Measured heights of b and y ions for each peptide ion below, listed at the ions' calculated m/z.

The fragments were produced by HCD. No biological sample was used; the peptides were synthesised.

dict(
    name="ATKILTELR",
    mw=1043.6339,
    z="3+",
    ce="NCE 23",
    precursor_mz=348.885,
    peaks=[(518.293, 100, "y4"), (417.246, 84, "y3"), (487.306, 81, "y8^2"), (288.203, 63, "y2"), (436.782, 59, "y7^2"), (744.461, 53, "y6"), (631.377, 47, "y5"), (414.271, 39, "b4"), (527.355, 20, "b5"), (259.650, 15, "y4^2"), (173.092, 15, "b2"), (175.119, 12, "y1"), (301.187, 8, "b3"), (314.705, 4, "b6^2"), (628.403, 4, "b6"), (264.181, 3, "b5^2"), (316.192, 2, "y5^2"), (144.605, 1, "y2^2")]
)

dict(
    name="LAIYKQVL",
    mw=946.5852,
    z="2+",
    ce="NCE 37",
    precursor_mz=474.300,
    peaks=[(185.128, 100, "b2"), (132.102, 54, "y1"), (487.324, 40, "y4"), (650.387, 22, "y5"), (717.429, 18, "b6"), (298.213, 18, "b3"), (359.229, 14, "y3"), (231.170, 7, "y2"), (461.276, 4, "b4"), (763.471, 4, "y6"), (589.371, 3, "b5")]
)

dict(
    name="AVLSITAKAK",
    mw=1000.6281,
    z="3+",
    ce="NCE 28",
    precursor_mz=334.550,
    peaks=[(518.330, 100, "y5"), (718.446, 78, "y7"), (631.414, 47, "y6"), (171.113, 29, "b2"), (417.282, 28, "y4"), (346.245, 16, "y3"), (218.150, 12, "y2"), (359.727, 9, "y7^2"), (416.269, 8, "y8^2"), (316.211, 8, "y6^2"), (147.113, 5, "y1"), (259.668, 3, "y5^2"), (831.530, 2, "y8"), (284.197, 1, "b3"), (371.229, 1, "b4"), (465.803, 1, "y9^2")]
)

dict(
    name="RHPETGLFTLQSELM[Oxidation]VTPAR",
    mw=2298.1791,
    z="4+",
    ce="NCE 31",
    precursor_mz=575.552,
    peaks=[(543.325, 100, "y5"), (444.257, 87, "y4"), (520.263, 86, "b4"), (520.270, 86, "b9^2"), (343.209, 81, "y3"), (791.416, 80, "b7"), (690.360, 74, "y6"), (678.332, 48, "b6"), (396.212, 40, "b7^2"), (803.444, 37, "y7"), (469.746, 35, "b8^2"), (938.484, 35, "b8"), (294.167, 33, "b2"), (1039.532, 31, "b9"), (1019.519, 28, "y9"), (339.670, 27, "b6^2"), (748.878, 27, "b13^2"), (640.841, 21, "b11^2"), (175.119, 21, "y1"), (1152.616, 20, "b10"), (805.420, 16, "b14^2"), (932.487, 15, "y8"), (260.635, 13, "b4^2"), (1147.578, 11, "y10"), (402.226, 10, "y7^2"), (576.812, 8, "b10^2"), (684.357, 6, "b12^2"), (172.108, 6, "y3^2"), (345.684, 6, "y6^2"), (347.182, 5, "b9^3"), (878.938, 5, "b15^2"), (621.310, 5, "b5"), (311.159, 4, "b5^2")]
)